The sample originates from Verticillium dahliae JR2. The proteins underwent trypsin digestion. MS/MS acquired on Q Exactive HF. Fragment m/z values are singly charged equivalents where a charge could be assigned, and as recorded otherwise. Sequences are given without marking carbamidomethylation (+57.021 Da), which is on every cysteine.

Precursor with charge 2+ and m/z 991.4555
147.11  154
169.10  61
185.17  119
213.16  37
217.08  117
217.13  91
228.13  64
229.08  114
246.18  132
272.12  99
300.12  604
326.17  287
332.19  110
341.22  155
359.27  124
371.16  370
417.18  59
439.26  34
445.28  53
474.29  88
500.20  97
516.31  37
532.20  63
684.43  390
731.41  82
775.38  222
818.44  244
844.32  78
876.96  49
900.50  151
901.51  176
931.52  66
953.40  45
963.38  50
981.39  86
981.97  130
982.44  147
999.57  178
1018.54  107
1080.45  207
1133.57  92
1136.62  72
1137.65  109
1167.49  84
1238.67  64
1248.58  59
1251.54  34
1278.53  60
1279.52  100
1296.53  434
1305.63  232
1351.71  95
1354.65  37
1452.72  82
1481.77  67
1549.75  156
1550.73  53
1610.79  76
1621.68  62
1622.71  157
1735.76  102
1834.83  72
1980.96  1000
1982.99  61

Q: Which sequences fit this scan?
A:
1. TDTDPFGDDSLSGSAALGGAK	99%

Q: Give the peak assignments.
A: {"147.11": "y1", "217.08": "b2", "228.13": "LGG internal", "300.12": "b3-H2O", "332.19": "y4", "417.18": "DPFG internal", "445.28": "y5", "516.31": "y6", "532.20": "PFGDD internal", "731.41": "y9", "775.38": "y17++", "818.44": "y10", "931.52": "y11", "982.44": "parent-H2O++", "1018.54": "y12", "1133.57": "y13", "1305.63": "y15", "1452.72": "y16", "1549.75": "y17"}